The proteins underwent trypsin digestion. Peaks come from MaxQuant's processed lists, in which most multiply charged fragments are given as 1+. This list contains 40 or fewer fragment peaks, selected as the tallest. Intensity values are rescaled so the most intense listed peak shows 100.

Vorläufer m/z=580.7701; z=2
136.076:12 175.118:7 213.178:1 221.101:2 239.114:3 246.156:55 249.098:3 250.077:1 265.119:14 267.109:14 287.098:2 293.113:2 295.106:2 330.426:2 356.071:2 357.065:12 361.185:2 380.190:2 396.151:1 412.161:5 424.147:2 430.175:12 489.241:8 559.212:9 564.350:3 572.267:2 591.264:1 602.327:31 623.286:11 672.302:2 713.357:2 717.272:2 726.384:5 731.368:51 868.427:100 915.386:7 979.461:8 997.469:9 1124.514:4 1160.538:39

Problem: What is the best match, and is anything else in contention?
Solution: YEHELQDAR (99%)

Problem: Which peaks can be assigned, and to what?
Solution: 136.076 is imm(Y) | 175.118 is y1 | 239.114 is EH-CO internal | 246.156 is y2 | 249.098 is EH-H2O internal | 265.119 is a2 | 267.109 is EH internal | 293.113 is b2 | 361.185 is y3 | 380.190 is HEL internal | 396.151 is EHE internal | 412.161 is b3-H2O | 430.175 is b3 | 489.241 is y4 | 559.212 is b4 | 602.327 is y5 | 672.302 is b5 | 713.357 is y6-H2O | 731.368 is y6 | 868.427 is y7 | 915.386 is b7 | 979.461 is y8-H2O | 997.469 is y8 | 1160.538 is precursor

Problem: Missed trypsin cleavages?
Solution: None were missed.